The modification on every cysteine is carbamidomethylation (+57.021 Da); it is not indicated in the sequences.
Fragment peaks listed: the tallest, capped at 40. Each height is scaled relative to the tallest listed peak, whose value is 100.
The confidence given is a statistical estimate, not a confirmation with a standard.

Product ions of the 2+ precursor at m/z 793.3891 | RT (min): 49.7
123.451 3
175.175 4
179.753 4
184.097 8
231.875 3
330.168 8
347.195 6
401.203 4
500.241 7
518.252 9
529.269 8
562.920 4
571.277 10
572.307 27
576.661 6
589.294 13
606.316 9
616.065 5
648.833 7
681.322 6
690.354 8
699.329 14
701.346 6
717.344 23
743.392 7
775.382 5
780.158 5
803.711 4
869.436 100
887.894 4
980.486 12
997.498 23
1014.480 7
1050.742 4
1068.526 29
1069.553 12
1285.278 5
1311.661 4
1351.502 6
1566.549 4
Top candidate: TSTK(+100.02)AQPAEPQAEK, 99%
Theoretical neutral mass: 1584.7631 Da | Bonds covered: 7 of 13 | Precursor neutral mass: 1584.764 Da | Order not fixed by the main ion series: T1-T3, P7-A8, P10-Q11, A12-K14
Identified fragments:
ion	m/z
y3-NH3	330.168
y3	347.195
int. TK(+100.02)A	401.203
b4-H2O	500.241
b4	518.252
b5-H2O	571.277
y5	572.307
b5	589.294
y11++	648.833
y12-H2O++	690.354
b6-H2O	699.329
y6	701.346
b6	717.344
y8	869.436
y9-NH3	980.486
y9	997.498
b9	1014.480
y10	1068.526

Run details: In terms of species, the sample is from Saccharomyces cerevisiae. Experimental condition: material: mitochondria (mitoplasts); genotype: wild type; extract: anti-succinyllysine enrichment. Digestion: trypsin. Precursors were fragmented using HCD; instrument: LTQ Orbitrap Elite.